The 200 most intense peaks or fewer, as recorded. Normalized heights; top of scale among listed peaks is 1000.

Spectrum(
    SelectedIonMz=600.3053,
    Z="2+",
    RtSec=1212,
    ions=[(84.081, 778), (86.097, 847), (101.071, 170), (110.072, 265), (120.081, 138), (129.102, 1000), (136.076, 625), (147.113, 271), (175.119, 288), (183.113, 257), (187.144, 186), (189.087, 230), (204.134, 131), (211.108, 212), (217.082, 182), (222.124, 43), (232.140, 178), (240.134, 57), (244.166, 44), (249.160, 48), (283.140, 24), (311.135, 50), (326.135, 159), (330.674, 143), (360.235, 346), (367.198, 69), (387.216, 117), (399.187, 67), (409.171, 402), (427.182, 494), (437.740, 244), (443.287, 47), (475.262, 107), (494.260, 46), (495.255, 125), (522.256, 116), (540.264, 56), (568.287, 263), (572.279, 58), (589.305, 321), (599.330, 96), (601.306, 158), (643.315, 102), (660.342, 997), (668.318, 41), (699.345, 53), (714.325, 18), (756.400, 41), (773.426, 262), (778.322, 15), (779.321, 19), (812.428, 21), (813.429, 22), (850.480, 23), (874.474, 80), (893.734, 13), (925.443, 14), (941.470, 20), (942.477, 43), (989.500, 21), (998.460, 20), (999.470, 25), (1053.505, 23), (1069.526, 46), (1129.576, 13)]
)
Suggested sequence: [-17.0265]-QVDTLANDKGR
Match confidence: 99%
Molecular formula: C49H82N16O19
Calculated monoisotopic mass: 1198.5942 Da
Error: +1.5 ppm
Intensity explained: 65%
Bond coverage: 9 of 10
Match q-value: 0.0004
Protein match: Keratin 4 (KRT4, A0A452G800)
Organism: Capra hircus
Neutral mass: 1198.596 Da
Ions assigned:
660.34	y6
86.10	L/I immonium
84.08	K-NH3 immonium
427.18	b4
409.17	b4-H2O
360.24	y3
589.31	y5
175.12	y1
773.43	y7
183.11	a2
437.74	y8^2+
189.09	internal DT-CO
211.11	b2
217.08	internal DT
232.14	y2
101.07	Q immonium
326.14	b3
330.67	y6^2+
495.26	y9^2+
387.22	y7^2+
522.26	b5-H2O
475.26	y4
643.32	y6-NH3
874.47	y8
399.19	a4
572.28	y5-NH3
540.26	b5
756.40	y7-NH3
989.50	y9

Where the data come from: Sample species: Capra hircus. Sample conditions: material: rumen fluid. Digestion of the proteins employed trypsin. Spectra were acquired on Q Exactive HF.